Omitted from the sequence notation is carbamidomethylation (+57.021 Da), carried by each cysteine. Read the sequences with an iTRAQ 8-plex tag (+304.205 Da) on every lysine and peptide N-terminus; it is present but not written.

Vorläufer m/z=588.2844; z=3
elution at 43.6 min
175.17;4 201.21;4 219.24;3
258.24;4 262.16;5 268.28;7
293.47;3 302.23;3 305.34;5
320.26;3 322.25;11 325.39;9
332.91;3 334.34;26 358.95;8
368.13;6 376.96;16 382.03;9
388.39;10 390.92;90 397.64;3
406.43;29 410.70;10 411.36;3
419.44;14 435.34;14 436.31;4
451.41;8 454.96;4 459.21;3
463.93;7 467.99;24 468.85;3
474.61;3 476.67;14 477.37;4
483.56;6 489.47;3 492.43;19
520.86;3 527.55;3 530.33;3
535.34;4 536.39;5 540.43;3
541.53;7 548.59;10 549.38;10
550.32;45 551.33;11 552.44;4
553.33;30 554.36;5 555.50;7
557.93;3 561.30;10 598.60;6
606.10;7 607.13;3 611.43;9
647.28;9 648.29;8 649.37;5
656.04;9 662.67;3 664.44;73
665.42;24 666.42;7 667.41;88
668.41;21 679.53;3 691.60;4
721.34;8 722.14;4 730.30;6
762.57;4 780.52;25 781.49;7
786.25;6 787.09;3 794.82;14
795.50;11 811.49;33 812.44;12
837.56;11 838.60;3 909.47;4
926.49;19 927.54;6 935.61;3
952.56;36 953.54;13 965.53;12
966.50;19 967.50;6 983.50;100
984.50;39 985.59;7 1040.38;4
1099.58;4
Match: TM[+15.9949]NLGDFNDIM[+15.9949]R - high, 99%
Error: -1.1 ppm | Bond coverage: 11 of 11 | Measured neutral mass: 1761.831 Da | Residues whose order the peaks leave open: none
Fragment assignments: 175.17 is y1, 322.25 is y2, 390.92 is b4²⁺, 406.43 is y6²⁺ or b1, 419.44 is b5²⁺, 435.34 is y3, 436.31 is y3 13C, 463.93 is y7²⁺, 467.99 is b6-H2O²⁺, 476.67 is b6²⁺, 492.43 is y8²⁺, 535.34 is b2-H2O, 550.32 is y4, 551.33 is y4 13C, 553.33 is b2, 554.36 is b2 13C, 656.04 is b9-H2O²⁺, 664.44 is y5, 665.42 is y5 13C, 667.41 is b3, 668.41 is b3 13C, 679.53 is y11²⁺, 721.34 is b10²⁺, 780.52 is b4, 781.49 is b4 13C, 794.82 is b11²⁺, 811.49 is y6, 812.44 is y6 13C, 837.56 is b5, 838.60 is b5 13C, 926.49 is y7, 927.54 is y7 13C, 952.56 is b6, 953.54 is b6 13C, 965.53 is y8-H2O, 966.50 is y8-NH3, 967.50 is y8-NH3 13C, 983.50 is y8, 984.50 is y8 13C, 1099.58 is b7

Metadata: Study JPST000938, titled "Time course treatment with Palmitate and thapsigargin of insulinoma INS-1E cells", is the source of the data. Sample species: Rattus rattus. The proteins were cleaved with trypsin. Acquisition: CID on LTQ Orbitrap Velos. Low-resolution MS/MS; allow 0.5 m/z on fragment masses.